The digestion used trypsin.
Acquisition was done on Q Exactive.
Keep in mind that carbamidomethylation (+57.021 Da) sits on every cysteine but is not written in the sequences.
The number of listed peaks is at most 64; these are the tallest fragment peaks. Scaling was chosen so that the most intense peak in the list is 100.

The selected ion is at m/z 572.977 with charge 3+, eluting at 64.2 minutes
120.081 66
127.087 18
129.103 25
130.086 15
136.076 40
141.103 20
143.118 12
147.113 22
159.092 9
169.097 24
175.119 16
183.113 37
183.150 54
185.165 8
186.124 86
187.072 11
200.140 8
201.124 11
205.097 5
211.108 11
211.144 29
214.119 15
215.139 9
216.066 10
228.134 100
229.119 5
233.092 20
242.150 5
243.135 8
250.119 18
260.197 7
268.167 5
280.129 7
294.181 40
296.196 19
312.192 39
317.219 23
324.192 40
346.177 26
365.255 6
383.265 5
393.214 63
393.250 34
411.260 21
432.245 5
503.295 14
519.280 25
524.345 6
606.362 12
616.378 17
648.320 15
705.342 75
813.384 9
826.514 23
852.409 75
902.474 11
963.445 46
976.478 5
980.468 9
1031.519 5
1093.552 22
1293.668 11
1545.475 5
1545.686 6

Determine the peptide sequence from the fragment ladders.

For the precursor at m/z 572.977 in charge state 3+, the neutral mass is 1715.909 Da.

y ions, from the C-terminus, starting at water plus a proton (19.018):
y1 147.113: +128.095 = K
y2 260.197: +113.084 = L/I
y3 317.219: +57.022 = G
y4 432.245: +115.026 = D
y5 519.280: +87.035 = S
y6 648.320: +129.040 = E
y7 705.342: +57.022 = G
y8 852.409: +147.067 = F
y9 980.468: +128.059 = Q
y10 1093.552: +113.084 = L/I
y12 1293.668: +200.116 = possibly L/I + S, or T + V
The whole peptide (MH+) lies 423.25 above the last y ion, matching a gap that this step does not resolve

What the steps support is <gap 423.25><gap 200.116>LQFGESDGLK; they leave the rest open. Mass does not tell L from I, so L stands for either.

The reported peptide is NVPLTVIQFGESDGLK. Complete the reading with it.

423.25 Da is NVPL, whose residues add up to 423.248.
200.116 Da is TV, whose residues add up to 200.116.
Calculated mass 1715.909 Da; observed 1715.909 Da.

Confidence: 0.99
Fragment matches: y1 +K at 147.113; y2 +L at 260.197; y3 +G at 317.219; y4 +D at 432.245; y5 +S at 519.280; y6 +E at 648.320; y7 +G at 705.342; y8 +F at 852.409; y9 +Q at 980.468; y10 +I at 1093.552; y12 +TV at 1293.668; b2 +NV at 214.119; y1-H2O at 129.103; y1-NH3 at 130.086; y9-NH3 at 963.445; b6-H2O at 606.362; a2 at 186.124; int(PLT-H2O) at 294.181; int(PLT) at 312.192; int(VPLT) at 411.260; int(PLTVI) at 524.345; Imm-F at 120.081